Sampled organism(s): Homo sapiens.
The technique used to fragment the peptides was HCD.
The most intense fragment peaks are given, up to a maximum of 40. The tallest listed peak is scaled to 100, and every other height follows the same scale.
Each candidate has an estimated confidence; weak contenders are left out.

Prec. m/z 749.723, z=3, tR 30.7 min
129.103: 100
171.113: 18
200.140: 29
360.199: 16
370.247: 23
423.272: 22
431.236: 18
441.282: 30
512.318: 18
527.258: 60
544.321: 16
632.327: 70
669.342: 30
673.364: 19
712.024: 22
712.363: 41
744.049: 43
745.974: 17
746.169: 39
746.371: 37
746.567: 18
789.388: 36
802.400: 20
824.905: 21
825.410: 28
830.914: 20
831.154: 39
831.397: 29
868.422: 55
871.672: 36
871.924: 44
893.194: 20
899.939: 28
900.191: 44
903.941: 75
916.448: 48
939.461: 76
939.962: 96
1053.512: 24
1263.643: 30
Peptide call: RGRAASAGQEPLHNEELAGAGR - 90%
Mods: none; Elemental formula: C91H151N35O32; Matched intensity: 49%; Source protein: DDRGK domain-containing protein 1 (DDRGK1, Q96HY6); Protein's organism: Homo sapiens; Neutral mass: 2246.147 Da; Stretches of unproven order: R1-R3, G8-E10, P11-L12, G19-R22
Fragment assignments: 360.199 [y4] | 431.236 [y5] | 527.258 [y10 2+] | 544.321 [y6] | 632.327 [y12 2+] | 673.364 [y7] | 789.388 [y15 2+] | 802.400 [y8] | 824.905 [y16 2+] | 825.410 [y16 2+ iso1] | 868.422 [y17 2+] | 903.941 [y18 2+] | 916.448 [y9] | 939.461 [y19 2+] | 939.962 [y19 2+ iso1] | 1053.512 [y10] | 1263.643 [y12]